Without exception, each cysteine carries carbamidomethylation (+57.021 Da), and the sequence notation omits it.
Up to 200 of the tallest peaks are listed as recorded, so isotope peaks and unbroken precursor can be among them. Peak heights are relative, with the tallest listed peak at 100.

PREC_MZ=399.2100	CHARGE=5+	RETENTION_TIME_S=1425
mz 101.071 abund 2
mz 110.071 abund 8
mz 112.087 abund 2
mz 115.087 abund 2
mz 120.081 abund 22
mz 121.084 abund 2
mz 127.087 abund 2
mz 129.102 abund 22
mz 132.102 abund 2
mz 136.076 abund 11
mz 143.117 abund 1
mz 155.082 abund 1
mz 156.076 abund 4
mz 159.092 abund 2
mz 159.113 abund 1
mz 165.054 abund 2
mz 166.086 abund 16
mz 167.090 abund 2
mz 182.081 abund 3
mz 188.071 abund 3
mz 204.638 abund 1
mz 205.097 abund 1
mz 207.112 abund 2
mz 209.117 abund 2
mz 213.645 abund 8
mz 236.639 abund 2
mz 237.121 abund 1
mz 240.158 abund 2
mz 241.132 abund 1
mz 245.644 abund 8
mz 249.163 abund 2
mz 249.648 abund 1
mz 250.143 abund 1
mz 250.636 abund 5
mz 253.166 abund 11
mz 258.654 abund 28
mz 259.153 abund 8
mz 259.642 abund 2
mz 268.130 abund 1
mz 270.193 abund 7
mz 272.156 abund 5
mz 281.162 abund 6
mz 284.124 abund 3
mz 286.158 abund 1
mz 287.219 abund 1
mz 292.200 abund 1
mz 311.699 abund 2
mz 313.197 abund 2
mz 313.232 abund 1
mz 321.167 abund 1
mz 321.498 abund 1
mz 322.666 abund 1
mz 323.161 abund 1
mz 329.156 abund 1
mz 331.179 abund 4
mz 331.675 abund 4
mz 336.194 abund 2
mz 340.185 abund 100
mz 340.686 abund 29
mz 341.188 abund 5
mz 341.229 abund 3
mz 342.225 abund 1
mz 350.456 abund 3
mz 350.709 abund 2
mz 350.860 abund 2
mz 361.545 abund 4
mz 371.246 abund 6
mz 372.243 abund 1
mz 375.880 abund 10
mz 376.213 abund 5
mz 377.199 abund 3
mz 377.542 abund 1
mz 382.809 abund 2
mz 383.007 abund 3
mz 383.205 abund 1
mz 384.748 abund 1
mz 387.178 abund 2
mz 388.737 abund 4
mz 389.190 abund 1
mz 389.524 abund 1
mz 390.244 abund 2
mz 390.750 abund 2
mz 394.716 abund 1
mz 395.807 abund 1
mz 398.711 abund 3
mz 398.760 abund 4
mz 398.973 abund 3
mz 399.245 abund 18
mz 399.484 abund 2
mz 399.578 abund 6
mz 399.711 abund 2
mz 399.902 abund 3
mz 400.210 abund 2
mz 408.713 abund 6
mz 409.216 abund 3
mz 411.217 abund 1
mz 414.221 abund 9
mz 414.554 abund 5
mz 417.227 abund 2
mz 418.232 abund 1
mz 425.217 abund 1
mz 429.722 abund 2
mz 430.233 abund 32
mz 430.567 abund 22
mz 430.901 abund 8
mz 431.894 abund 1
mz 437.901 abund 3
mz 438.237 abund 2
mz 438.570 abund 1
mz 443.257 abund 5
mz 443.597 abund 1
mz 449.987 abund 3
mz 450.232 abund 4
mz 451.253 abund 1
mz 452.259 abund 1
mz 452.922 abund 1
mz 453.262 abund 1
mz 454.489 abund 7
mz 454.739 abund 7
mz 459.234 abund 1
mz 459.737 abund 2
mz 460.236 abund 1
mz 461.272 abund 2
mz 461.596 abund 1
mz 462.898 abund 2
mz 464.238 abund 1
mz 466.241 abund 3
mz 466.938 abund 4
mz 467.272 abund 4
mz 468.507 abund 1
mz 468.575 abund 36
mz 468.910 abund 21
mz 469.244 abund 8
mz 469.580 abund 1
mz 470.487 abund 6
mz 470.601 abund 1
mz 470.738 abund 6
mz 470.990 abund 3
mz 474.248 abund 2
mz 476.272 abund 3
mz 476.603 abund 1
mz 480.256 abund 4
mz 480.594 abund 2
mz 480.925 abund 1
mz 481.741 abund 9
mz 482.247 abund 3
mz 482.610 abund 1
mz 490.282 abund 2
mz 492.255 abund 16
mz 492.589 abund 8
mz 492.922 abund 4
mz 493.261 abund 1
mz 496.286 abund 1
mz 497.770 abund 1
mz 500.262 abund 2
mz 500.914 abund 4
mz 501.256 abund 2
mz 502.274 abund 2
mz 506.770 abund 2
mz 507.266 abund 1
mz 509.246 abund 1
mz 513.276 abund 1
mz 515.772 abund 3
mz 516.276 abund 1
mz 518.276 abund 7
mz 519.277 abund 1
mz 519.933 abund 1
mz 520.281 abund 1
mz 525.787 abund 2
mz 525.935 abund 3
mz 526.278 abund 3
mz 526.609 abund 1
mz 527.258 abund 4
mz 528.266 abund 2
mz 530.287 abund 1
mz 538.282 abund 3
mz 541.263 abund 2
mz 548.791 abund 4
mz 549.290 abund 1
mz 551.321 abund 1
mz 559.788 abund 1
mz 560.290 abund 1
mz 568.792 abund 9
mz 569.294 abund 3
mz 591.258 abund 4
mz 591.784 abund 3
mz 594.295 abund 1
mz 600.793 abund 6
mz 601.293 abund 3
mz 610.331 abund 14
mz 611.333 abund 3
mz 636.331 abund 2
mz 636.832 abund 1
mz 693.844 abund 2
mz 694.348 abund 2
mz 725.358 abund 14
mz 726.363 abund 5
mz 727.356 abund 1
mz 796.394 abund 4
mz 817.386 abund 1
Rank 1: IRM(ox)TADGRLPADQRRGY (0.99)
Calculated monoisotopic mass: 1991.0119 Da
Error: +0.8 ppm
Bond coverage: 9 of 16
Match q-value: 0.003
Protein match: Mitochondrial 2-oxoglutarate/malate carrier protein (SLC25A11, Q02978)
Position in protein: 145-161
Ions assigned:
  101.071 imm Q
  112.087 imm R-NH3
  127.087 b2-NH3++
  136.076 imm Y
  182.081 y1
  209.117 b3++
  250.636 b4-H2O++
  253.166 b2-NH3
  259.642 b4++
  270.193 b2
  284.124 internal PAD
  286.158 b5-H2O++
  329.156 internal DGR
  331.675 y5-NH3++
  340.185 y5++
  340.686 y5++ isotope
  341.188 y5++ 2nd isotope
  389.190 y6-NH3++
  395.807 p-NH3^5
  417.227 b3
  418.232 b3 isotope
  430.233 y11+++
  430.567 y11+++ isotope
  430.901 y11+++ 2nd isotope
  450.232 b8-H2O++
  459.234 b8++
  459.737 b8++ isotope
  460.236 b8++ 2nd isotope
  468.575 y12+++
  468.910 y12+++ isotope
  469.244 y12+++ 2nd isotope
  469.580 y12+++ 3rd isotope
  481.741 y8++
  482.247 y8++ isotope
  490.282 a4
  492.255 y13+++
  492.589 y13+++ isotope
  492.922 y13+++ 2nd isotope
  493.261 y13+++ 3rd isotope
  500.262 b4-H2O
  506.770 b9-H2O++
  515.772 b9++
  516.276 b9++ isotope
  518.276 b4
  519.277 b4 isotope
  525.935 y14+++
  538.282 y9++
  636.331 y11-NH3++
  636.832 y11-NH3++ isotope
  693.844 y12-NH3++
  694.348 y12-NH3++ isotope

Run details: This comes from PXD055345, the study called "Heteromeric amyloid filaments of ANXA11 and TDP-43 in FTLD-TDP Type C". The biological material was derived from Homo sapiens. The protease here was chymotrypsin. Spectra were acquired by HCD fragmentation; the instrument was Q Exactive Plus.